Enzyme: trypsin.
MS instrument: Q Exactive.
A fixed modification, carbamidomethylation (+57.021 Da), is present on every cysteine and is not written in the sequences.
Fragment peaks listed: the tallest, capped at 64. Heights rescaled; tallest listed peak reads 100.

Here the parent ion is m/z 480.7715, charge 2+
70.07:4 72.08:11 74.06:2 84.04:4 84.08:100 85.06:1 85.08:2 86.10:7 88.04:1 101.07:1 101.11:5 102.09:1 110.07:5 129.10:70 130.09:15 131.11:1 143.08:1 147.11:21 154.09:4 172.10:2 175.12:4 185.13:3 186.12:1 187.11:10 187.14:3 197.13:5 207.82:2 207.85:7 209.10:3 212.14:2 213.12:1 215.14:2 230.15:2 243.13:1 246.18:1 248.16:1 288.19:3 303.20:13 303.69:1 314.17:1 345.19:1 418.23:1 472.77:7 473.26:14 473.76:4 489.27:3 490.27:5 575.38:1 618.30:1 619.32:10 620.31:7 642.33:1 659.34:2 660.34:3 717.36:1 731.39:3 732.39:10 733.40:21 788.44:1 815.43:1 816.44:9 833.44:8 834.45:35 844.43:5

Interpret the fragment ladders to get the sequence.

The precursor is at m/z 480.7715, its charge is 2+, and its neutral mass is 959.528 Da.

y series, reading in from the C-terminus, initial value water plus a proton (19.018):
y1 147.11: +128.09 = K
y2 246.18: +99.07 = V
y3 303.20: +57.02 = G
y4 418.23: +115.03 = D
y5 489.27: +71.04 = A
y6 618.30: +129.03 = E
y7 731.39: +113.09 = L/I
Remaining mass between the last y ion and MH+: 229.15 = maybe K + T; order not shown

Putting the steps together: [229.15]LEADGVK. This is not a full sequence. Any L could be I.

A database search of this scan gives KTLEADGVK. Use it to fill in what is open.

229.15 Da is KT, whose residues add up to 229.143.
Calculated mass 959.529 Da; observed 959.528 Da.

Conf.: firm
Fragment ions: imm K-NH3 at 84.08, y1-H2O at 129.10, y1 at 147.11, y1-NH3 at 130.09, y3 at 303.20, imm V at 72.08, imm L/I at 86.10, a1 at 101.11, imm E-H2O at 84.04, y5 at 489.27, y7 at 731.39, b2 at 230.15, imm T at 74.06, b2-H2O at 212.14, b2-NH3 at 213.12, y4 at 418.23, imm D at 88.04, y2 at 246.18, y6 at 618.30